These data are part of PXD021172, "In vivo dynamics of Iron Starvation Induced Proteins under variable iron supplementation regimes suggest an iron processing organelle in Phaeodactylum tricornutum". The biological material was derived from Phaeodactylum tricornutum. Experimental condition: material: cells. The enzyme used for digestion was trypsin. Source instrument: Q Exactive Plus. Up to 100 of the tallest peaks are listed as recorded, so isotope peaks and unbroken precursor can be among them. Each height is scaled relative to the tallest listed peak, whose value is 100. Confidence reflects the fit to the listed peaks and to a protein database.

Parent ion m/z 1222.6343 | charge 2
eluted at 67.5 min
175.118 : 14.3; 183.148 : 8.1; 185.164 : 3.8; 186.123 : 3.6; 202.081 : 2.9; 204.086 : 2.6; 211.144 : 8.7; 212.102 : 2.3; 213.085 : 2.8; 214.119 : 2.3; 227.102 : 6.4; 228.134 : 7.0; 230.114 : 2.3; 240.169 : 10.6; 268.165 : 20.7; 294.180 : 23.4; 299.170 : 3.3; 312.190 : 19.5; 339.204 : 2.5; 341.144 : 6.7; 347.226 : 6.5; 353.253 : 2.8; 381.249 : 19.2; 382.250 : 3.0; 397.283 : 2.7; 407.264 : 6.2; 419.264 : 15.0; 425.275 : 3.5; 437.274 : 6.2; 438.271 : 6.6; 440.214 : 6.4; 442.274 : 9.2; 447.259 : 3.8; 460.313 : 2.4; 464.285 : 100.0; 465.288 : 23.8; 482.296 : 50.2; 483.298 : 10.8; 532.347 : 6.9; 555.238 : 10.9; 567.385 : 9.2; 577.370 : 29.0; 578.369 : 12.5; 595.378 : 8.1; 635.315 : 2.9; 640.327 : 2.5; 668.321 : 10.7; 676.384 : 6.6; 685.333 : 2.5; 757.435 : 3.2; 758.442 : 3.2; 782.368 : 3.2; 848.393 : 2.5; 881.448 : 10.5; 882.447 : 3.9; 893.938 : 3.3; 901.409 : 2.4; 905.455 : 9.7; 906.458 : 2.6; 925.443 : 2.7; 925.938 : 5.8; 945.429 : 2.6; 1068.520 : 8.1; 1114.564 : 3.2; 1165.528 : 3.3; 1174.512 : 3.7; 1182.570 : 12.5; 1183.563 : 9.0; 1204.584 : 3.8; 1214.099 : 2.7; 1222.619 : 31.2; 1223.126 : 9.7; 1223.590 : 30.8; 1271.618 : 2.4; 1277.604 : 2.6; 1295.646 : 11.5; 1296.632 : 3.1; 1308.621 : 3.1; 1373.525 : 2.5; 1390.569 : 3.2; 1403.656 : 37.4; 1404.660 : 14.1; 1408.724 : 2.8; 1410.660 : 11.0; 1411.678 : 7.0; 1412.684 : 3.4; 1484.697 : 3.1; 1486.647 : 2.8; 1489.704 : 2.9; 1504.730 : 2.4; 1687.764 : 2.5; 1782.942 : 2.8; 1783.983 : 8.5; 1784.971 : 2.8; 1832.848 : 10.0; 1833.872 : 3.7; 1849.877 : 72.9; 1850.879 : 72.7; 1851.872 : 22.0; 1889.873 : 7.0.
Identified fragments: 347.23 [y3 +TVK] | 460.31 [y4 +I] | 676.38 [y6 +SE] | 905.46 [y8 +ND] | 1068.52 [y9 +Y] | 1182.57 [y10 +N] | 1295.65 [y11 +I] | 1410.66 [y12 +D] | 1849.88 [y16] | 925.44 [y16++] | 268.17 [b2 +[Carbamidomethyl]-LP] | 381.25 [b3 +I] | 482.30 [b4 +T] | 595.38 [b5 +I] | 1165.53 [y10-NH3] | 1832.85 [y16-NH3] | 464.29 [b4-H2O] | 577.37 [b5-H2O] | 240.17 [a2] | 353.25 [a3] | 567.39 [a5] | 183.15 [int. PI-CO] | 186.12 [int. NV-CO] | 211.14 [int. PI] | 214.12 [int. NV] | 227.10 [int. PE] | 228.13 [int. IN] | 294.18 [int. PIT-H2O] | 312.19 [int. PIT] | 341.14 [int. PEN] | 425.28 [int. PITI] | 440.21 [int. PENV] | 555.24 [int. PENVD] | 668.32 [int. PENVDI] | 382.25 [b3 isotope] | 465.29 [b4-H2O isotope] | 483.30 [b4 isotope] | 578.37 [b5-H2O isotope] | 906.46 [y8 isotope] | 925.94 [y16++ isotope] | 1850.88 [y16 isotope] | 1851.87 [y16 2nd isotope]
Top candidate: [Carbamidomethyl]-LPITIPENVDINYNDSEITVK
Certainty: 75%
Precursor neutral mass: 2443.254 Da